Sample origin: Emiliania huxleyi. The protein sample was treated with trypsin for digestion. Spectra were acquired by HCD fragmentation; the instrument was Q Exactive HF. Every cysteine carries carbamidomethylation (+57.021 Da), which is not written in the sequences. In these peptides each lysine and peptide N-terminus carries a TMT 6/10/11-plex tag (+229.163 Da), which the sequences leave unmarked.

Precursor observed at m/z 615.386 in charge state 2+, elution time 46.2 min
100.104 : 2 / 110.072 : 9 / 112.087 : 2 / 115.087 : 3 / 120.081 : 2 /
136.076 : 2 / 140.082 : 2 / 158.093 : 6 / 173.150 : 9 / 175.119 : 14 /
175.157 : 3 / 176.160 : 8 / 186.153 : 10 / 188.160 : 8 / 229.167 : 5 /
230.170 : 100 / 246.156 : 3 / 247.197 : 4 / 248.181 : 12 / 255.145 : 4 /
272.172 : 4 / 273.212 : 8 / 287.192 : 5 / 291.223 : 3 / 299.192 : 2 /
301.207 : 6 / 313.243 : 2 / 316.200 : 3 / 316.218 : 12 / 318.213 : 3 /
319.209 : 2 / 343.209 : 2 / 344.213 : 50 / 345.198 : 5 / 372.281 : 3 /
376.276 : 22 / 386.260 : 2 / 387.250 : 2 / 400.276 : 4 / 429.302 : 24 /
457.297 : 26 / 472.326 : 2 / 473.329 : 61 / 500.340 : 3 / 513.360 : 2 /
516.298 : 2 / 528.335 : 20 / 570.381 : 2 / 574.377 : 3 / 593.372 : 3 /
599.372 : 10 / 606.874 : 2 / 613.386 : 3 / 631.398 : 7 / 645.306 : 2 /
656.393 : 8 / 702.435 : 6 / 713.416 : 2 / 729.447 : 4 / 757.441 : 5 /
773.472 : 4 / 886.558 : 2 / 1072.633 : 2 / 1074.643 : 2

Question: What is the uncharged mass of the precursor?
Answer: First m/z − 1.00728, then × 2: 1228.757 Da.

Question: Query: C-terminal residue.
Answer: Lysine (K)

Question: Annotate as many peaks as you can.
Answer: {"230.170": "intact tag", "473.329": "y(2)", "344.213": "b(1)", "457.297": "b(2)", "429.302": "a(2)", "376.276": "y(1)", "528.335": "b(3)", "316.218": "a(1)", "599.372": "b(4)", "656.393": "b(5)", "631.398": "y(4)", "702.435": "y(5)", "757.441": "b(6)", "773.472": "y(6)", "729.447": "a(6)", "316.200": "y(4)^2", "613.386": "y(4)-18", "574.377": "y(3)", "500.340": "a(3)", "886.558": "y(7)", "343.209": "y(5)-17^2", "606.874": "prec-17^2"}

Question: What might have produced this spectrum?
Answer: NIAAGTPK
How sure: very high, 99%
Other contenders: n/a